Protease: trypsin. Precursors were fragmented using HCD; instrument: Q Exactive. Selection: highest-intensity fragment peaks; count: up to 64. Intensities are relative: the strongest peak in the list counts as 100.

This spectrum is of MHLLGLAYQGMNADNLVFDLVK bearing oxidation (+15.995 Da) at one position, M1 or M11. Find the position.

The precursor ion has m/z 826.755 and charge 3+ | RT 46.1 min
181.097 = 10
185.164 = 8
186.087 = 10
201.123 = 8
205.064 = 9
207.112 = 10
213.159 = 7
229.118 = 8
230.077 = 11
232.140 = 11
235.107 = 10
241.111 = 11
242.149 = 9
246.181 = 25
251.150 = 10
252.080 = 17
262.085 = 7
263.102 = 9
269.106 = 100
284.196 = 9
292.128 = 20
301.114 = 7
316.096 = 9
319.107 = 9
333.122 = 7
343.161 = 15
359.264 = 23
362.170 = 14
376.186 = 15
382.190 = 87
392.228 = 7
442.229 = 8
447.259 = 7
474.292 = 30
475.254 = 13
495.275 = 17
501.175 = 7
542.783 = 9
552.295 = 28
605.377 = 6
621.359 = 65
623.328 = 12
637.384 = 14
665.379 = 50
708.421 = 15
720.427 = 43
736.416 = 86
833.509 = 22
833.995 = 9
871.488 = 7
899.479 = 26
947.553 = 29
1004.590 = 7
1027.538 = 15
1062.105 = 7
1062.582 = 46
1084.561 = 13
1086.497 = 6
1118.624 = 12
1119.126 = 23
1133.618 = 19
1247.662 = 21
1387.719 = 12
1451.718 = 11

The site is M11: MHLLGLAYQGM(ox)NADNLVFDLVK. b_2 at 269.106, b_3 at 382.190 and b_7 at 736.416: consistent with M11, not with M1.

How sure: near certain
Fragment ions: 185.164 = LV-CO internal, 186.087 = QG internal, 201.123 = DL-CO internal, 205.064 = GM(ox) internal, 207.112 = AY-CO internal, 213.159 = LV internal, 229.118 = DL internal, 230.077 = DN internal, 235.107 = AY internal, 241.111 = a_2, 242.149 = GLA internal, 246.181 = y_2, 251.150 = HL internal, 262.085 = M(ox)N internal, 263.102 = FD internal, 269.106 = b_2, 284.196 = LLG internal, 292.128 = YQ internal, 301.114 = NAD internal, 319.107 = GM(ox)N internal, 333.122 = QGM(ox) internal, 343.161 = DNL internal, 359.264 = y_3, 362.170 = VFD internal, 376.186 = FDL internal, 382.190 = b_3, 442.229 = DNLV internal, 474.292 = y_4, 475.254 = LVFD internal, 495.275 = b_4, 542.783 = b_10 2+, 552.295 = b_5, 621.359 = y_5, 637.384 = a_6, 665.379 = b_6, 708.421 = a_7, 720.427 = y_6, 736.416 = b_7, 833.509 = y_7, 871.488 = a_8, 899.479 = b_8, 947.553 = y_8, 1027.538 = b_9, 1062.582 = y_9, 1084.561 = b_10, 1133.618 = y_10, 1247.662 = y_11, 1387.719 = y_13-CH4SO, 1451.718 = y_13